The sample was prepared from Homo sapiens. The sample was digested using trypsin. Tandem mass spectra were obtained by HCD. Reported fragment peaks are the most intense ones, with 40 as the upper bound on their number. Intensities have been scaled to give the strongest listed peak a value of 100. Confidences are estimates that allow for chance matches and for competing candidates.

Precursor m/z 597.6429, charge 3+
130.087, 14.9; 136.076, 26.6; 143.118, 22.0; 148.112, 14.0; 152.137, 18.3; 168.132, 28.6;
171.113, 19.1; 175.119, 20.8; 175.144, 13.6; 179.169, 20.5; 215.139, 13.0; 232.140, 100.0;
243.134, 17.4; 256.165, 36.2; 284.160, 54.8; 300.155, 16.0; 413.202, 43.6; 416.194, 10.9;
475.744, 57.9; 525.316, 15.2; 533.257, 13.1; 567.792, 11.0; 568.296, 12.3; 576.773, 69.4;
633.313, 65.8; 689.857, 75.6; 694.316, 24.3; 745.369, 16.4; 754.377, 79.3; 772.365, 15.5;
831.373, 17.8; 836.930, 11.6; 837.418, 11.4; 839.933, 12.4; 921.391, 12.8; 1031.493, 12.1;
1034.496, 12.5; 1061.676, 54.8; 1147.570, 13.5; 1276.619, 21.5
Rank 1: (+42.01)-AGLELLSDQGYRVDGR
ID confidence: 99%
Formula: C76H123N23O27
Share of listed intensity explained: 66%
Bond coverage: 8 of 15
Source protein: Exosome complex component RRP41 (EXOSC4, Q9NPD3)
Residues: 2-17
Order taken from the database: A1-L3, Q9-D14
Ions assigned: 232.140 = y(2) | 754.377 = y(13)++ | 689.857 = y(12)++ | 576.773 = y(10)++ | 633.313 = y(11)++ | 475.744 = y(8)++ | 284.160 = b(3) | 413.202 = b(4) | 256.165 = a(3) | 136.076 = imm(Y) | 143.118 = GL-CO internal | 175.119 = y(1) | 171.113 = GL internal | 243.134 = LE internal | 745.369 = y(13)-H2O++ | 300.155 = GLE internal | 533.257 = y(9)++ | 215.139 = LE-CO internal